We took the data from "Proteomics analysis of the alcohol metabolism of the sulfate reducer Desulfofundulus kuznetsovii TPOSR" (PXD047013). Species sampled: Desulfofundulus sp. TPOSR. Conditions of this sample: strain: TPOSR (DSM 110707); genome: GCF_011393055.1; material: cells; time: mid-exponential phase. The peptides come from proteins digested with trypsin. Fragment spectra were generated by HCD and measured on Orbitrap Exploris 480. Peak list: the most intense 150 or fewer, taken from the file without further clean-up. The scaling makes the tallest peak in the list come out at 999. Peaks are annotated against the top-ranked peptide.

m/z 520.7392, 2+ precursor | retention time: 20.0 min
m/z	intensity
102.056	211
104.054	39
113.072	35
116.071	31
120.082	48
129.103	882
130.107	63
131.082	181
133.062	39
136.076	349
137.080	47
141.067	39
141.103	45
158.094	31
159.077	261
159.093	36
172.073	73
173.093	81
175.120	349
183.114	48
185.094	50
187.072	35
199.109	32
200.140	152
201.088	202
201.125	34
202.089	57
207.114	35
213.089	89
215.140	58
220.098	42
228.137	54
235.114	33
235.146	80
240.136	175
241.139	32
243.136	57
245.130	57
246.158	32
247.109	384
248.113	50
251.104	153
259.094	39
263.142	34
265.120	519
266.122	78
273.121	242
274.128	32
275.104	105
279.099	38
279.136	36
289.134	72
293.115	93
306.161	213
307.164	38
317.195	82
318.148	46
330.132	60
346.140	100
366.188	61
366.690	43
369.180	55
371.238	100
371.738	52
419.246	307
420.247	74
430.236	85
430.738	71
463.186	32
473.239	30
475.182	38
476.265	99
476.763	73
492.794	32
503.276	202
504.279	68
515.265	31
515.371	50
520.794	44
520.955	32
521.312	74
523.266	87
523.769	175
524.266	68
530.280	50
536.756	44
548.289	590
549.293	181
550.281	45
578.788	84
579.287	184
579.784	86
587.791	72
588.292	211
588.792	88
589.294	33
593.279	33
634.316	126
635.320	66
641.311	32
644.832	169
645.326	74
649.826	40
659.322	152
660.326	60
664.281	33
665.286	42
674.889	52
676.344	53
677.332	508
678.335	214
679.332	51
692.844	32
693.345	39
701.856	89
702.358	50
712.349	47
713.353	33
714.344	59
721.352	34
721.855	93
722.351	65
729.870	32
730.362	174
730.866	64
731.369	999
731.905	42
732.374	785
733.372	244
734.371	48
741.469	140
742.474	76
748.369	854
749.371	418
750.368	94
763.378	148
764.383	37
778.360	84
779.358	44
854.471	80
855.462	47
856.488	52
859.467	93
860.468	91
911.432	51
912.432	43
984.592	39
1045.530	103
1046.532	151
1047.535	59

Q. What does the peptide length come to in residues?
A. 8 residues.

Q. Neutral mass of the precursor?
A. 1039.464 Da, where the mass equals 2 times (m/z − 1.00728).

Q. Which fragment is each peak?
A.
- 175.120: y1 +R
- 306.161: y2 +M
- 419.246: y3 +I
- 548.289: y4 +E
- 677.332: y5 +E
- 748.369: y6 +A
- 911.432: y7 +Y
- 293.115: b2 +EY
- 158.094: y1-NH3
- 289.134: y2-NH3
- 530.280: y4-H2O
- 659.322: y5-H2O
- 730.362: y6-H2O
- 275.104: b2-H2O
- 346.140: b3-H2O
- 475.182: b4-H2O
- 102.056: a1
- 265.120: a2
- 330.132: internal AEE
- 104.054: imm. M
- 136.076: imm. Y
- 137.080: imm. Y+i
- 266.122: a2+i
- 307.164: y2+i
- 420.247: y3+i
- 549.293: y4+i
- 660.326: y5-H2O+i
- 678.335: y5+i
- 749.371: y6+i
- 750.368: y6+2i
- 912.432: y7+i

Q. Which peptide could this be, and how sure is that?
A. EYAEEIMR
Estimated probability: 90%

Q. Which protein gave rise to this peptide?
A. Putative pyruvate, phosphate dikinase regulatory protein (SAMN02745219_00018, A0A1M6A5T5, Desulfofundulus thermosubterraneus), residues 250 to 257.

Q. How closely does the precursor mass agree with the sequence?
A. The error is -0.6 ppm relative to the theoretical m/z of 520.7395.

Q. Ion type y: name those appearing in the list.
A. y1, y2, y3, y4, y5, y6 and y7.

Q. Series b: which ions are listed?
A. b2.